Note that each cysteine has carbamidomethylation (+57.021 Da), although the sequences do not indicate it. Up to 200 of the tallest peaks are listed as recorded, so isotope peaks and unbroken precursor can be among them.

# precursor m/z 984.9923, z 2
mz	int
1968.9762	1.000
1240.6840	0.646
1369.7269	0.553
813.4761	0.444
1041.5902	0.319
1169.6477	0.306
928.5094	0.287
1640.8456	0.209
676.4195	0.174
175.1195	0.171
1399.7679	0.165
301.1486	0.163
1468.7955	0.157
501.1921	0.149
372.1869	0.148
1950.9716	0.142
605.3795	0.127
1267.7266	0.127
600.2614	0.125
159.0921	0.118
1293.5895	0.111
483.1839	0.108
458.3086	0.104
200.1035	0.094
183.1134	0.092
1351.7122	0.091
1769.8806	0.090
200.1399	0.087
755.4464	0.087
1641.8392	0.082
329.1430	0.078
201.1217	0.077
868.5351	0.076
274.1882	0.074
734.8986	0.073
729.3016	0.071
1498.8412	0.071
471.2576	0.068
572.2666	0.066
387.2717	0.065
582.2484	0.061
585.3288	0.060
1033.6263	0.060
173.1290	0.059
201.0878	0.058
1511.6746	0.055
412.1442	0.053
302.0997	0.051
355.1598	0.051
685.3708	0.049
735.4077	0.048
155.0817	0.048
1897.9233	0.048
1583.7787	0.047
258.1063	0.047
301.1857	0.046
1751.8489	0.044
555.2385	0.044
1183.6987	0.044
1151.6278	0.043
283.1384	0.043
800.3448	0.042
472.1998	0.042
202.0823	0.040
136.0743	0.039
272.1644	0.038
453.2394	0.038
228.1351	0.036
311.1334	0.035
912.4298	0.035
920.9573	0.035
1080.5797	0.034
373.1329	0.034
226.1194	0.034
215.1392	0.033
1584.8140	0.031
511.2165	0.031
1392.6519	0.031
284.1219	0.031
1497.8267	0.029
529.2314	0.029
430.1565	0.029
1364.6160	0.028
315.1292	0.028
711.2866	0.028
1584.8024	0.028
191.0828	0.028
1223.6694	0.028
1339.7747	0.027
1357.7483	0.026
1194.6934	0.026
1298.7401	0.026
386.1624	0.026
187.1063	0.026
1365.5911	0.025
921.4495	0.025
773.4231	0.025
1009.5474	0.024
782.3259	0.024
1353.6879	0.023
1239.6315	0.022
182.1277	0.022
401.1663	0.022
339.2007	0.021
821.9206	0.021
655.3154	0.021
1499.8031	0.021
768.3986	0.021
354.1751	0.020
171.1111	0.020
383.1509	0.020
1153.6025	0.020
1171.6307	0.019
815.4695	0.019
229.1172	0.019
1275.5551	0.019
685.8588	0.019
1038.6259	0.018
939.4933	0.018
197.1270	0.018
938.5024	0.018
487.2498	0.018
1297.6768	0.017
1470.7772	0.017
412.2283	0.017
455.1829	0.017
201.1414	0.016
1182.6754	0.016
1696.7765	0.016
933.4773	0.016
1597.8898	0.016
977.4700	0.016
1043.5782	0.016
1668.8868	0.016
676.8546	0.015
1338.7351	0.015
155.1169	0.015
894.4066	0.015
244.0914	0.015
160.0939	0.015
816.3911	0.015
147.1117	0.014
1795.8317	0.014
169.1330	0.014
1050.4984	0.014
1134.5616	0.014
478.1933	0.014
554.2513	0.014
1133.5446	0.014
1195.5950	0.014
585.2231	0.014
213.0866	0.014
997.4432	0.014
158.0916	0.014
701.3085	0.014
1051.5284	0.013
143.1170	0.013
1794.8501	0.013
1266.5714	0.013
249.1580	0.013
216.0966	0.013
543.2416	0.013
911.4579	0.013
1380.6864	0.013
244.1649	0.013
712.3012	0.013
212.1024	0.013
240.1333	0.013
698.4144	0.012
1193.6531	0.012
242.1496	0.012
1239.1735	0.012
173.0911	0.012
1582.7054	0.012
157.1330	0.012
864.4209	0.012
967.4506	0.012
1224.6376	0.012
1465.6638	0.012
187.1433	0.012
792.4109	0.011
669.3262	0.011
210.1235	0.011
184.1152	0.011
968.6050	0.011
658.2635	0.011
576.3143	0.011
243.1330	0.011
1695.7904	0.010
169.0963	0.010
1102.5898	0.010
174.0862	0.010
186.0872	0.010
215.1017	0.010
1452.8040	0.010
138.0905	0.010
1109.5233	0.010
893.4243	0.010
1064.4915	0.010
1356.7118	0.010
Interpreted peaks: 158.0916 [y1-NH3]; 173.0911 [int AE-CO]; 175.1195 [y1]; 187.1063 [int DV-CO]; 200.1035 [b3]; 201.0878 [int AE]; 215.1017 [int DV]; 229.1172 [int VE]; 242.1496 [int QL]; 274.1882 [y2]; 302.0997 [int EGD]; 311.1334 [b4-H2O]; 315.1292 [int GAEG]; 329.1430 [b4]; 386.1624 [b5]; 387.2717 [y3]; 401.1663 [int EGDV]; 458.3086 [y4]; 483.1839 [b6-H2O]; 501.1921 [b6]; 572.2666 [a7]; 576.3143 [y10-H2O^2]; 582.2484 [b7-H2O]; 585.3288 [y10^2]; 600.2614 [b7]; 605.3795 [y5]; 676.4195 [y6]; 676.8546 [y12-NH3^2]; 685.3708 [y12^2]; 701.3085 [a8]; 711.2866 [b8-H2O]; 729.3016 [b8]; 734.8986 [y13^2]; 782.3259 [b9-H2O]; 792.4109 [y14^2]; 800.3448 [b9]; 813.4761 [y7]; 920.9573 [y17^2]; 928.5094 [y8]; 1041.5902 [y9]; 1151.6278 [y10-H2O]; 1169.6477 [y10]; 1223.6694 [y11-NH3]; 1240.6840 [y11]; 1275.5551 [b13-H2O]; 1293.5895 [b13]; 1351.7122 [y12-H2O]; 1364.6160 [b14]; 1369.7269 [y12]; 1468.7955 [y13]; 1511.6746 [b15]; 1582.7054 [b16]; 1640.8456 [y15]; 1641.8392 [y15 M+1]; 1695.7904 [b17]; 1751.8489 [y16-H2O]; 1769.8806 [y16]; 1794.8501 [b18]; 1897.9233 [y18]; 1968.9762 [precursor]
Plausible peptides:
1. AGAEGDVEAQLDHAFAIVR, secure
Modified residues: none
Chemical formula: C85H133N25O29
Backbone bonds with an ion: 18 of 18
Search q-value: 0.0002
Source protein: HTH-type transcriptional repressor KstR2 (kstR4, A0ABY3YV81)
Organism: Streptomyces rimosus
Order taken from the database: none

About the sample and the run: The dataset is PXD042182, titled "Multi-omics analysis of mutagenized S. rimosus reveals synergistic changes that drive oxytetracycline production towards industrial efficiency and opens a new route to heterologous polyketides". Taxonomy: Streptomyces rimosus subsp. rimosus. Experimental condition: material: cells. Proteins were digested with trypsin. Recorded on Q Exactive HF. The peak lists were processed by MaxQuant, which moves fragments of known charge to their 1+ m/z.